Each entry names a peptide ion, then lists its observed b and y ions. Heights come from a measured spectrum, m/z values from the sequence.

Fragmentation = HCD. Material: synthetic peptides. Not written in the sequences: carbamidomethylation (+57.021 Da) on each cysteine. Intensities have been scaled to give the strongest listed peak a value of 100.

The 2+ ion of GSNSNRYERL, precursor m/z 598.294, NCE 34
145.06 22 b2+
288.20 44 y2+
532.75 100 b9++
580.31 44 y4+
616.28 11 b6+
908.39 44 b8+

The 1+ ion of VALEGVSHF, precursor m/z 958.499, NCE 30
171.11 6 b2+
284.20 8 b3+
303.15 100 y2+
390.18 93 y3+
413.24 7 b4+
470.26 25 b5+
489.25 10 y4+
546.27 48 y5+
569.33 11 b6+
656.36 10 b7+
675.31 15 y6+
788.39 20 y7+
793.42 25 b8+
859.43 9 y8+

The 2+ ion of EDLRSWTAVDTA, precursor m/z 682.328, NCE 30
191.10 60 y2+
245.08 5 b2+
306.13 15 y3+
405.20 4 y4+
444.71 6 b7++
480.23 8 b8++
514.26 9 b4+
601.29 4 b5+
637.80 7 b11++
787.37 15 b6+
888.42 28 b7+
959.46 100 b8+
1006.50 5 y9+
1058.53 72 b9+
1119.58 4 y10+
1173.55 59 b10+

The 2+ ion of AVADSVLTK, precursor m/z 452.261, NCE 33
147.11 7 y1+
171.11 42 b2+
242.15 2 b3+
248.16 26 y2+
361.24 27 y3+
460.31 5 y4+
547.34 23 y5+
662.37 22 y6+
733.41 100 y7+
832.48 3 y8+

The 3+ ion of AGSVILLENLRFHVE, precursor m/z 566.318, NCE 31
129.07 9 b2+
148.06 11 y1+
216.10 19 b3+
247.13 10 y2+
315.17 9 b4+
384.19 5 y3+
428.25 3 b5+
457.75 2 y7++
522.27 13 y8++
531.26 4 y4+
578.81 49 y9++
635.35 90 y10++
687.36 5 y5+
691.89 100 y11++
741.43 14 y12++
784.94 10 y13++
800.44 6 y6+
813.45 11 y14++
914.48 11 y7+
1043.53 16 y8+
1156.61 16 y9+
1269.69 6 y10+